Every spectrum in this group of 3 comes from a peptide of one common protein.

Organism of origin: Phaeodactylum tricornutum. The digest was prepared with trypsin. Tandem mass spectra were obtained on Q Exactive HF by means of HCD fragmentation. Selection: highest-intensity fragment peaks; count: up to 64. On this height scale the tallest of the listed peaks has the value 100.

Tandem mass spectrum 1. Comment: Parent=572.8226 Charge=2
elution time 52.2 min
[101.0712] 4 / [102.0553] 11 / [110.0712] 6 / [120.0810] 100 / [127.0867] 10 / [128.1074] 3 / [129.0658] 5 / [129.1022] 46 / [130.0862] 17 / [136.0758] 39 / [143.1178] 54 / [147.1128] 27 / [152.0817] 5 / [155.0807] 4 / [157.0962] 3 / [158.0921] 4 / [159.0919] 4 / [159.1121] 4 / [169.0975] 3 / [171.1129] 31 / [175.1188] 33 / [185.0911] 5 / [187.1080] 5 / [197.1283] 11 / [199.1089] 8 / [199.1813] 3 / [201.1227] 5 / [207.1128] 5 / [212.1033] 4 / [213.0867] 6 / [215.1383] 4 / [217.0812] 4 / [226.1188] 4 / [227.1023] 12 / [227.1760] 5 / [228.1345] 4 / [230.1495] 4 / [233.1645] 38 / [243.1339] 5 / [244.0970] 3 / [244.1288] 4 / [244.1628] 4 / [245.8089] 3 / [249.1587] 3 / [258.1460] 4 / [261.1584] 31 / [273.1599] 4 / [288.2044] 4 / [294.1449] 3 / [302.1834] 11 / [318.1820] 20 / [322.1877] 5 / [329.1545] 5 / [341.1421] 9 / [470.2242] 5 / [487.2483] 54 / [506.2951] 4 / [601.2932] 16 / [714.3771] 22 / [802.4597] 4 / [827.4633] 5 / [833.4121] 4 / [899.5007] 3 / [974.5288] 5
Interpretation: AVFIINPENK
Reliability: 99%
Fragment ions:
| m/z | ion |
|---|---|
| 102.06 | imm E |
| 120.08 | imm F |
| 129.10 | y1-H2O |
| 130.09 | y1-NH3 |
| 143.12 | a2 |
| 147.11 | y1 |
| 171.11 | b2 |
| 199.11 | internal PE-CO |
| 199.18 | internal II-CO |
| 212.10 | internal NP |
| 227.10 | internal PE |
| 227.18 | internal II |
| 228.13 | internal IN |
| 244.13 | y2-NH3 |
| 261.16 | y2 |
| 318.18 | b3 |
| 470.22 | y4-NH3 |
| 487.25 | y4 |
| 601.29 | y5 |
| 714.38 | y6 |
| 827.46 | y7 |
| 974.53 | y8 |

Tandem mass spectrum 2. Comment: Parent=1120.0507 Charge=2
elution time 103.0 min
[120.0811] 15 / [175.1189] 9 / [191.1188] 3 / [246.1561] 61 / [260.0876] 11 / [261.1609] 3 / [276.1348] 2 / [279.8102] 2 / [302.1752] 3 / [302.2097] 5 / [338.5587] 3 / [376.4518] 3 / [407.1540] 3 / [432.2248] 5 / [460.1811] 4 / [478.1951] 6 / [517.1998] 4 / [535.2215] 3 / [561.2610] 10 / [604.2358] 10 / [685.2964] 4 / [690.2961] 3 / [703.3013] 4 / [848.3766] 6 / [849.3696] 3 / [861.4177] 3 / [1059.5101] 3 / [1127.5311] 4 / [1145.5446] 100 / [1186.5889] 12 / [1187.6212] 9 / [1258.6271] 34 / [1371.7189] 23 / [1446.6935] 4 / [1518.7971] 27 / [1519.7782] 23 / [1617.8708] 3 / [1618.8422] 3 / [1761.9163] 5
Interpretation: SGDFAGSVFLLPTVSAEEADAR
Reliability: 99%
Fragment ions:
| m/z | ion |
|---|---|
| 120.08 | imm F |
| 175.12 | y1 |
| 246.16 | y2 |
| 260.09 | b3 |
| 261.16 | internal FL |
| 276.13 | internal FAG |
| 407.15 | b4 |
| 432.22 | y4 |
| 460.18 | b5-H2O |
| 478.20 | b5 |
| 517.20 | b6-H2O |
| 535.22 | b6 |
| 561.26 | y5 |
| 604.24 | b7-H2O |
| 690.30 | y6 |
| 703.30 | b8-H2O |
| 848.38 | y8 |
| 1127.53 | y11-H2O |
| 1145.54 | y11 |
| 1258.63 | y12 |
| 1371.72 | y13 |
| 1518.80 | y14 |
| 1617.87 | y15 |
| 1761.92 | y17 |

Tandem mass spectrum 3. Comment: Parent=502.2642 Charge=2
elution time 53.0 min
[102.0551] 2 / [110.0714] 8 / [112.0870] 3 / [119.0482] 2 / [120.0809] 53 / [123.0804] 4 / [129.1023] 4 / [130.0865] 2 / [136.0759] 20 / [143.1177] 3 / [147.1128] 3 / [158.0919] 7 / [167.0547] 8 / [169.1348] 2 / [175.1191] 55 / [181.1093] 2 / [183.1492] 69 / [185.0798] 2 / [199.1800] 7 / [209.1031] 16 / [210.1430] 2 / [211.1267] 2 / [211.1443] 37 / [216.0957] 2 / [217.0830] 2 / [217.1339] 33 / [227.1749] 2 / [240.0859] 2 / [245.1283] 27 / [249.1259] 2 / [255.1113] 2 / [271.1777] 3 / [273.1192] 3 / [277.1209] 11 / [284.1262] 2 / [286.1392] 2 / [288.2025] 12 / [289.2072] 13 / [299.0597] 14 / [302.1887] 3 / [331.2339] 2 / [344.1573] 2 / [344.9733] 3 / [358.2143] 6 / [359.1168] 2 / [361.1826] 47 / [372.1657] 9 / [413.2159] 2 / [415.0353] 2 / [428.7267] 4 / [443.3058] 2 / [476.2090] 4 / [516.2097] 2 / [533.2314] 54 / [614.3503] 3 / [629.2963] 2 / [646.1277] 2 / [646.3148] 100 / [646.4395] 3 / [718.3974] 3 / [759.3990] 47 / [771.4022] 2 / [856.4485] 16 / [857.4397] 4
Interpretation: FPIIGDADR
Reliability: 99%
Fragment ions:
| m/z | ion |
|---|---|
| 112.09 | imm R-NH3 |
| 120.08 | imm F |
| 158.09 | y1-NH3 |
| 175.12 | y1 |
| 183.15 | internal PI-CO |
| 199.18 | internal II-CO |
| 211.14 | internal PI |
| 217.13 | a2 |
| 227.17 | internal II |
| 245.13 | b2 |
| 273.12 | y2-NH3 |
| 286.14 | internal IGD |
| 344.16 | y3-NH3 |
| 358.21 | b3 |
| 359.12 | internal GDAD |
| 361.18 | y3 |
| 428.73 | y8 2+ |
| 476.21 | y4 |
| 516.21 | y5-NH3 |
| 533.23 | y5 |
| 646.31 | y6 |
| 759.40 | y7 |
| 856.45 | y8 |

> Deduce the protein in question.
Peroxiredoxin (PTTT1_LOCUS34618, A0A8J9T9Z3).

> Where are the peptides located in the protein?
FPIIGDADR (3-11), AVFIINPENK (36-45), SGDFAGSVFLLPTVSAEEADAR (99-120).

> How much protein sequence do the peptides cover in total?
Coverage = 41/145 residues = 28%.